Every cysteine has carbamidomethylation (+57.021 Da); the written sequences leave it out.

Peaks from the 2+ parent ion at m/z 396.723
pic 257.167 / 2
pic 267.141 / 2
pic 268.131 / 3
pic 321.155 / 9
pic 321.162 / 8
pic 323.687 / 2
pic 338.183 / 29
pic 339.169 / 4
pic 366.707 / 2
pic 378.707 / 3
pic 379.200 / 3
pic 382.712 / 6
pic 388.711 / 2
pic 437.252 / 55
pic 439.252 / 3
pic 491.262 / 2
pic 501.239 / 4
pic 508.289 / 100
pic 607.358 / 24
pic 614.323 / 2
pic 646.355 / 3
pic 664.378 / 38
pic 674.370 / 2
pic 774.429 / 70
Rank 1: QGVAVYR (very high)
Intensity explained: 70%
Cleavages seen: 5 of 6
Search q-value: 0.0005
Precursor neutral mass: 791.431 Da
Fragment assignments: 338.18 y2, 437.25 y3, 508.29 y4, 607.36 y5, 664.38 y6, 321.16 y2-NH3, 491.26 y4-NH3, 268.13 b3-NH3, 339.17 b4-NH3

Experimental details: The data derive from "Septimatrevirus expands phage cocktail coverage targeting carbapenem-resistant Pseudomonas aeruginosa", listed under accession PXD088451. Enzymatic digestion was performed using trypsin. Mass spectrometer: timsTOF HT.